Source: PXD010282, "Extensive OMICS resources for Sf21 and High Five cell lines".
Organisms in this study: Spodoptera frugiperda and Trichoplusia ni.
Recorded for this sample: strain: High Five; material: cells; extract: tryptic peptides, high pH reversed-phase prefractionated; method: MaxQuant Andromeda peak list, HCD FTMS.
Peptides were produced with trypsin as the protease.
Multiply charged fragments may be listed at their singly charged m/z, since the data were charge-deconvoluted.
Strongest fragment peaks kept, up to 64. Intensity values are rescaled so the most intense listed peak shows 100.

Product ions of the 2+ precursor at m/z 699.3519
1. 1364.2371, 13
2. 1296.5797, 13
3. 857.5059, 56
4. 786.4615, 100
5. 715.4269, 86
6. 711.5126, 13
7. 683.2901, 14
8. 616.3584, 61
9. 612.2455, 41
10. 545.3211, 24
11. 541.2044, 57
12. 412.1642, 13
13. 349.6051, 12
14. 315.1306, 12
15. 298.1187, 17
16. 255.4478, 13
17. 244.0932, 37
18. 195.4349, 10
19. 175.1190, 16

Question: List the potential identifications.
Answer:
* (pyro)-QWNEAAVAAWLR, probability 0.99

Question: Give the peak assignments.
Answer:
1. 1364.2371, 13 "?"
2. 1296.5797, 13 "?"
3. 857.5059, 56 "y8"
4. 786.4615, 100 "y7"
5. 715.4269, 86 "y6"
6. 711.5126, 13 "?"
7. 683.2901, 14 "b6"
8. 616.3584, 61 "y5"
9. 612.2455, 41 "b5"
10. 545.3211, 24 "y4"
11. 541.2044, 57 "b4"
12. 412.1642, 13 "b3"
13. 349.6051, 12 "?"
14. 315.1306, 12 "internal NEA"
15. 298.1187, 17 "b2"
16. 255.4478, 13 "?"
17. 244.0932, 37 "internal NE"
18. 195.4349, 10 "?"
19. 175.1190, 16 "y1"

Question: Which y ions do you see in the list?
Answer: y1, y4, y5, y6, y7 and y8.

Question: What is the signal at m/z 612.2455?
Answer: It is b5 at m/z 612.2455: the first 5 residues (QWNEA), charge 1+.

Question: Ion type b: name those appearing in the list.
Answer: b2, b3, b4, b5 and b6.

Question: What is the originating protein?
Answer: SFRICE_031521 (SFRICE_031521, A0A2H1WIL5, Spodoptera frugiperda), residues 57 to 68; number of other genes with the same peptide: 2.